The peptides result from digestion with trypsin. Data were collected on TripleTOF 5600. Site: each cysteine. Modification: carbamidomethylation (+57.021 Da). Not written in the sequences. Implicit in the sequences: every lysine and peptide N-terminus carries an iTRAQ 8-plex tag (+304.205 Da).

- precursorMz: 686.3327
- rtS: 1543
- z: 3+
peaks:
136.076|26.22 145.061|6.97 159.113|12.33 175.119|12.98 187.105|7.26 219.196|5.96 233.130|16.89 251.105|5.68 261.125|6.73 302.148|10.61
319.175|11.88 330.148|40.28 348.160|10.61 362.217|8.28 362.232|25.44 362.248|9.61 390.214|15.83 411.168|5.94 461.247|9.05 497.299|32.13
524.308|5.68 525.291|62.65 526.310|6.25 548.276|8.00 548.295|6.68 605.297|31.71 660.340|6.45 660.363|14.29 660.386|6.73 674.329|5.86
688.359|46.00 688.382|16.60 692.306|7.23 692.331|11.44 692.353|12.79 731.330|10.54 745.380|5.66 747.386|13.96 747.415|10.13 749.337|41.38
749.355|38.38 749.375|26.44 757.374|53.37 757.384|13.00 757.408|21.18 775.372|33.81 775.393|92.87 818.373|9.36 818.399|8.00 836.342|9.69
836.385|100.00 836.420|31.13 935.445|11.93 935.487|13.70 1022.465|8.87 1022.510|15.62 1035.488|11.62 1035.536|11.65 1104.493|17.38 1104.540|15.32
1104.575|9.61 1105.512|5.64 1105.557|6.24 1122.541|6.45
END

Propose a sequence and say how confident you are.
GYYSPYSVSGSGSAAGSR - 99%

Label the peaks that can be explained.
y1 175.119; y3 319.175; y4 390.214; y5 461.247; y6 548.276; y7 605.297; y8 692.331; y9 749.355; y10 836.385; y11 935.445; b1 362.232; b2 525.291; b3 688.359; b4 775.393; b7 1122.541; y3-NH3 302.148; y8-H2O 674.329; y9-H2O 731.330; y10-H2O 818.373; b4-H2O 757.384; b7-H2O 1104.540; a2 497.299; a3 660.363; int(SG) 145.061; int(SV-CO) 159.113; int(SV) 187.105; int(PY-CO) 233.130; int(PY) 261.125; imm(Y) 136.076

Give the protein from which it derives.
Plectin (PYGM, A0ABI7VTX6), residues 4859 to 4876.